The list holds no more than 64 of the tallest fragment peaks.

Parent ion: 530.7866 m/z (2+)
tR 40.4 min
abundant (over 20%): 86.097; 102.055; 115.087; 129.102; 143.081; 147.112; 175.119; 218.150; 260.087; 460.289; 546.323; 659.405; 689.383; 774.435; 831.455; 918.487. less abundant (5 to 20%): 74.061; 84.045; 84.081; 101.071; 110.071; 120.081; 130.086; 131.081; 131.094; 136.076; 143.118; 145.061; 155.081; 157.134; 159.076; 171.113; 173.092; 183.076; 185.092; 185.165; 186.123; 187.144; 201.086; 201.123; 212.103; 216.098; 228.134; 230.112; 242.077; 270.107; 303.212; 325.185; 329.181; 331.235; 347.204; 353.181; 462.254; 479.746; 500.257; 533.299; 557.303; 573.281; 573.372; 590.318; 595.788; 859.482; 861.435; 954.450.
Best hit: AASGDLSQIAK
Chance of being right: 99%
PTMs: none | Formula: C44H77N13O17 | Theoretical neutral mass: 1059.5560 Da | Precursor error: +2.5 ppm | Explained intensity: 62% | Bonds covered: 8 of 10
Annotated peaks: 86.10 [immonium L/I], 115.09 [a(2)], 143.08 [b(2)], 918.49 [y(9)], 129.10 [y(1)-H2O], 147.11 [y(1)], 546.32 [y(5)], 774.44 [y(7)], 831.46 [y(8)], 659.41 [y(6)], 218.15 [y(2)], 260.09 [internal SGD], 159.08 [internal AS], 130.09 [y(1)-NH3], 84.08 [immonium K-NH3], 131.08 [internal AS-CO], 145.06 [internal SG], 331.24 [y(3)], 201.12 [y(2)-NH3], 212.10 [b(3)-H2O], 242.08 [internal SGD-H2O], 230.11 [b(3)], 329.18 [internal LSQ], 101.07 [immonium Q], 84.05 [immonium Q-NH3], 216.10 [internal SQ]

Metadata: Digestion was done with trypsin.